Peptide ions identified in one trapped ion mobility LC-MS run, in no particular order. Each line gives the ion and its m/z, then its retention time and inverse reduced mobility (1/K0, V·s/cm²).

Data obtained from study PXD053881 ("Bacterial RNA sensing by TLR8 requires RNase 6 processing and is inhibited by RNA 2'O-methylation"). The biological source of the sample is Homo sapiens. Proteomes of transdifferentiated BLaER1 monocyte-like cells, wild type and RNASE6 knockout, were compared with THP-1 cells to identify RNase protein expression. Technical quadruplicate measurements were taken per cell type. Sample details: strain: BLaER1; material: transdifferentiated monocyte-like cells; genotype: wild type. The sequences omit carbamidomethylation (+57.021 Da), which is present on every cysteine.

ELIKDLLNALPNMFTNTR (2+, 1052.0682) RT 92.6 min; 1/K0 = 1.215
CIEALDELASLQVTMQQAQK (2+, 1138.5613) RT 86.7 min; 1/K0 = 1.407
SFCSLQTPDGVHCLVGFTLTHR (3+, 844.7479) RT 73.5 min; 1/K0 = 1.065
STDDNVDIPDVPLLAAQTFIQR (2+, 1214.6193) RT 91.3 min; 1/K0 = 1.285
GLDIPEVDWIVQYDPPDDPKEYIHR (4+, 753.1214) RT 85.4 min; 1/K0 = 0.928
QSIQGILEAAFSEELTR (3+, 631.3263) RT 92.1 min; 1/K0 = 0.897
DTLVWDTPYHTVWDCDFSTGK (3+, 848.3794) RT 82.2 min; 1/K0 = 0.927
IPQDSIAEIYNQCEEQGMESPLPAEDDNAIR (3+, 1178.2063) RT 78.1 min; 1/K0 = 1.032
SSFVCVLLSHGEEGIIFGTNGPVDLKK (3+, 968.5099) RT 85.6 min; 1/K0 = 1.174
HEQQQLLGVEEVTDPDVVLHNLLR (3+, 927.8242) RT 86.0 min; 1/K0 = 0.993
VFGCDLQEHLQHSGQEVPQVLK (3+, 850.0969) RT 63.6 min; 1/K0 = 1.007
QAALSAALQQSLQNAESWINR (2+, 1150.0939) RT 90.6 min; 1/K0 = 1.240
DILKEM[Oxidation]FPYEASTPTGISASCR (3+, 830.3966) RT 67.3 min; 1/K0 = 0.925
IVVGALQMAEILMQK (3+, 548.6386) RT 89.8 min; 1/K0 = 0.831
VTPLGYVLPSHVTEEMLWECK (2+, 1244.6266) RT 84.1 min; 1/K0 = 1.323
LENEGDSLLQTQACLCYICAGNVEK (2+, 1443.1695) RT 76.4 min; 1/K0 = 1.379
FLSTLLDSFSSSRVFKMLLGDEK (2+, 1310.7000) RT 90.5 min; 1/K0 = 1.359
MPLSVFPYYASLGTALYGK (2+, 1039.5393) RT 89.8 min; 1/K0 = 1.213
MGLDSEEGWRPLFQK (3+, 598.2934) RT 68.6 min; 1/K0 = 0.867
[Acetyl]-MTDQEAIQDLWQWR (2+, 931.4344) RT 89.1 min; 1/K0 = 1.112
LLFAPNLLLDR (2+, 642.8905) RT 85.6 min; 1/K0 = 0.955
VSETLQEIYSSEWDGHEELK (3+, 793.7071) RT 69.3 min; 1/K0 = 0.966
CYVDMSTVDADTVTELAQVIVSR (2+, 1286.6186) RT 93.1 min; 1/K0 = 1.349
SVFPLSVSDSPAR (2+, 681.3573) RT 61.3 min; 1/K0 = 0.931
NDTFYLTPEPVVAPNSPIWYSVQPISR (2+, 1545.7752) RT 89.3 min; 1/K0 = 1.454
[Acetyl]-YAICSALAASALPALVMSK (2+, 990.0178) RT 93.3 min; 1/K0 = 1.177
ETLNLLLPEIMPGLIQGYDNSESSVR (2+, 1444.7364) RT 94.0 min; 1/K0 = 1.394
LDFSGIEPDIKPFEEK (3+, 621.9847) RT 76.1 min; 1/K0 = 0.910
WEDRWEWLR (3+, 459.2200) RT 65.9 min; 1/K0 = 0.759
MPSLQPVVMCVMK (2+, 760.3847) RT 76.3 min; 1/K0 = 1.022
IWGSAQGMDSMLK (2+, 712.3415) RT 63.9 min; 1/K0 = 0.979
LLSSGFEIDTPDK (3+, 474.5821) RT 65.2 min; 1/K0 = 0.756
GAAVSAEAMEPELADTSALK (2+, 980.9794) RT 65.1 min; 1/K0 = 1.156
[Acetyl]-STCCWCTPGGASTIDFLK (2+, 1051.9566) RT 84.9 min; 1/K0 = 1.195
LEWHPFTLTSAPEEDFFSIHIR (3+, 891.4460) RT 86.7 min; 1/K0 = 1.029
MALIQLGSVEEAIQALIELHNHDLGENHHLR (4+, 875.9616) RT 92.1 min; 1/K0 = 0.986
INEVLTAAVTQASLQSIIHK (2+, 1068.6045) RT 79.8 min; 1/K0 = 1.352
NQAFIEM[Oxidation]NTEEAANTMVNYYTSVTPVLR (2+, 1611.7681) RT 88.2 min; 1/K0 = 1.482
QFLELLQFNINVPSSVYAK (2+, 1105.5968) RT 90.6 min; 1/K0 = 1.249
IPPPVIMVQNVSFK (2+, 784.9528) RT 77.1 min; 1/K0 = 1.040
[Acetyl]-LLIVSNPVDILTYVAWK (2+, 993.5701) RT 95.4 min; 1/K0 = 1.173
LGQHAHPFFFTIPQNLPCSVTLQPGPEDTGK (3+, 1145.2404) RT 81.4 min; 1/K0 = 1.159
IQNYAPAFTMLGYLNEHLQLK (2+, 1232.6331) RT 89.6 min; 1/K0 = 1.485
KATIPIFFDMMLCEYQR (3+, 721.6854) RT 88.2 min; 1/K0 = 0.933
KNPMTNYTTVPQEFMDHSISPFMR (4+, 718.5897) RT 79.2 min; 1/K0 = 0.940
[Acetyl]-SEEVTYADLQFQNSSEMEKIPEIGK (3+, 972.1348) RT 82.3 min; 1/K0 = 1.107
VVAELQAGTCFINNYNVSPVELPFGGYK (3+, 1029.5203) RT 88.1 min; 1/K0 = 1.040
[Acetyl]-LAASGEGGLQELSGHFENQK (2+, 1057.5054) RT 64.0 min; 1/K0 = 1.279
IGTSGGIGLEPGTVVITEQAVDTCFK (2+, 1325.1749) RT 83.3 min; 1/K0 = 1.344
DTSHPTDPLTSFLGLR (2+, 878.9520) RT 84.0 min; 1/K0 = 1.119
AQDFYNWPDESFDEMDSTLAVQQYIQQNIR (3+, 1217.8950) RT 91.9 min; 1/K0 = 1.115
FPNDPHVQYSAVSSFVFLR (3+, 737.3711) RT 81.1 min; 1/K0 = 0.888
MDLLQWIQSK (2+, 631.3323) RT 86.3 min; 1/K0 = 0.915
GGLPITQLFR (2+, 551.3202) RT 78.2 min; 1/K0 = 0.865
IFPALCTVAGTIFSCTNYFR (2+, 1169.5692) RT 93.3 min; 1/K0 = 1.274
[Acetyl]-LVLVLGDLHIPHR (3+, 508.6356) RT 83.1 min; 1/K0 = 0.806
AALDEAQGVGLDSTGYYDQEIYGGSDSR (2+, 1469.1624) RT 71.1 min; 1/K0 = 1.367
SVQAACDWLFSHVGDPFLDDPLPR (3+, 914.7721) RT 90.0 min; 1/K0 = 0.973
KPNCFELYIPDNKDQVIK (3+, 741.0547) RT 58.4 min; 1/K0 = 0.935
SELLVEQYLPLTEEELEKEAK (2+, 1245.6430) RT 84.8 min; 1/K0 = 1.339
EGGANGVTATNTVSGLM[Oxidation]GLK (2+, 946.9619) RT 55.5 min; 1/K0 = 1.118
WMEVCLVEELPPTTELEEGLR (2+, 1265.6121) RT 88.9 min; 1/K0 = 1.294
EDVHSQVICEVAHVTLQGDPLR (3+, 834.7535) RT 74.3 min; 1/K0 = 0.965
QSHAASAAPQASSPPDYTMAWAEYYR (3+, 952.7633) RT 68.6 min; 1/K0 = 0.979
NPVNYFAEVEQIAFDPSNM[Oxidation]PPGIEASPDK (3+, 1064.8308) RT 90.3 min; 1/K0 = 1.043